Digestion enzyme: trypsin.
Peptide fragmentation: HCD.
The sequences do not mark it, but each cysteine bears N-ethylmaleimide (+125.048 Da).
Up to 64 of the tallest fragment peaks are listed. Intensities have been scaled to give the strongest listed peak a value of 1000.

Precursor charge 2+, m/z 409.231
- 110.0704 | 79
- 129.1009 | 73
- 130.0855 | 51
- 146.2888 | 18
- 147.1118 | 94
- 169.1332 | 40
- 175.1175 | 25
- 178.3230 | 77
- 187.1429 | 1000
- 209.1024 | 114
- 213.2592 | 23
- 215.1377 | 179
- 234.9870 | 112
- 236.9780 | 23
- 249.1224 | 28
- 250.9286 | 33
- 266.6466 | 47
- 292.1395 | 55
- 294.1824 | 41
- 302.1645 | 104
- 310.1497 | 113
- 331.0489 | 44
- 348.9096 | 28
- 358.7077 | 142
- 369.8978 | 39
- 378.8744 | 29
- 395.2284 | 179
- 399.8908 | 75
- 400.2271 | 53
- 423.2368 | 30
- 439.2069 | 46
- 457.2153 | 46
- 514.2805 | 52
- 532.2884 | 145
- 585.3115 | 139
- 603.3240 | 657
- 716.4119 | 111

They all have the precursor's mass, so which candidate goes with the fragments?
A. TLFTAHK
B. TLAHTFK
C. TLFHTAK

Result: B, TLAHTFK.

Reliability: confident
Identified fragments:
147.11: y1
294.18: y2
395.23: y3
532.29: y4
266.65: y4++
603.32: y5
302.16: y5++
716.41: y6
358.71: y6++
215.14: b2
423.24: b4
129.10: y1-H2O
130.09: y1-NH3
514.28: y4-H2O
585.31: y5-H2O
187.14: a2
400.23: precursor-H2O++
209.10: int AH
249.12: int TF
292.14: int AHT-H2O
310.15: int AHT
457.22: int AHTF
110.07: immonium H